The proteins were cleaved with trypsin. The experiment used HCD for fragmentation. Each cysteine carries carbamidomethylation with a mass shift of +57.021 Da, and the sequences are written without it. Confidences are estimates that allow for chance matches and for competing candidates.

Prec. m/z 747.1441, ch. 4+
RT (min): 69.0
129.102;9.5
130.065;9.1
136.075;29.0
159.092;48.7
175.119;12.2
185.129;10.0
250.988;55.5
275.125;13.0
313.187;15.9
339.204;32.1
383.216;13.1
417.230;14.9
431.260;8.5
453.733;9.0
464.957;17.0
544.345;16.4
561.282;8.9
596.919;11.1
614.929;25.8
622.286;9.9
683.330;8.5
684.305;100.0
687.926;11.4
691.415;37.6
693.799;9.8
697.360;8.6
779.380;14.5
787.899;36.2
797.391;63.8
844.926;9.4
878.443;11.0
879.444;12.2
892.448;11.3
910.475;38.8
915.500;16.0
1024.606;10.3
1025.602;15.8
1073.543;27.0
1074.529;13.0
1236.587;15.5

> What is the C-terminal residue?
Arginine, i.e. R.

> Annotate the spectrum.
{"imm. Y": 136.075, "imm. W": 159.092, "y1": 175.119, "b2": 185.129, "b3": 313.187, "int(PLQ)": 339.204, "y3": 383.216, "y6": 684.305, "y7-H2O": 779.380, "y13²⁺": 787.899, "y7": 797.391, "y14²⁺": 844.926, "y15-H2O²⁺": 879.444, "y8": 910.475, "b9": 1024.606, "y9": 1073.543}

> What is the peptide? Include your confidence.
IAQIIKEDLWSNPLQYYLLGEDAHR - confident

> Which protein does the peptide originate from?
Testis-specific Y-encoded-like protein 6 (TSPYL6, Q8N831), residues 365 to 389.